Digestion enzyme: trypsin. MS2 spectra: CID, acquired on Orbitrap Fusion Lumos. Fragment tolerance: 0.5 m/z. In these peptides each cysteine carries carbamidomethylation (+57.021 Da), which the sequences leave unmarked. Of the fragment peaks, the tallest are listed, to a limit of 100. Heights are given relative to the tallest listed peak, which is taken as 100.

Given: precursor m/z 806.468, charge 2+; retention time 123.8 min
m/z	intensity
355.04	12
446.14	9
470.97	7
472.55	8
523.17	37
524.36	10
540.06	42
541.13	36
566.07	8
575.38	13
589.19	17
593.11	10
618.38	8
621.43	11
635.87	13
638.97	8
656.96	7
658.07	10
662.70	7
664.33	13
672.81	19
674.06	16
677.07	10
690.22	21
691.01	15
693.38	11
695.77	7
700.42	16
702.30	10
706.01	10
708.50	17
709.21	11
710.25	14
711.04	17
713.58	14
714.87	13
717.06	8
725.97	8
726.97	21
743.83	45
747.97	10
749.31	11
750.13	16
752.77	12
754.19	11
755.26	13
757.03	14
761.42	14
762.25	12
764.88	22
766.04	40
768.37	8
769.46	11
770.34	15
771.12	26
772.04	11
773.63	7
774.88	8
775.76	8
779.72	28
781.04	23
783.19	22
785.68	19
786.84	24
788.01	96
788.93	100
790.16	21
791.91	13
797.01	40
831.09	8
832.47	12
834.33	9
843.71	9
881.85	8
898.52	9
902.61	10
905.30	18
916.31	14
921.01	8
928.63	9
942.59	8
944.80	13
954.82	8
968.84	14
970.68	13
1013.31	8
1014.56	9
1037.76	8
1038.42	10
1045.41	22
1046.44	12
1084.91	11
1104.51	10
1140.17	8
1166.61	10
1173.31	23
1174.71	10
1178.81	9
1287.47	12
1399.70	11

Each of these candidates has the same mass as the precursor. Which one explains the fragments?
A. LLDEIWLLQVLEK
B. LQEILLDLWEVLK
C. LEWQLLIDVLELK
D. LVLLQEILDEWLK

Final answer: D, LVLLQEILDEWLK. The b and y ion matches total 5 for A, 5 for B, 3 for C and 12 for D.

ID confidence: 98%
Explained peaks:
446.14	y3
575.38	y4
690.22	y5
916.31	y7
1045.41	y8
523.17	y8²⁺
1173.31	y9
1399.70	y11
700.42	y11²⁺
1037.76	b9
1166.61	b10
797.01	prec-H2O²⁺
1046.44	y8 13C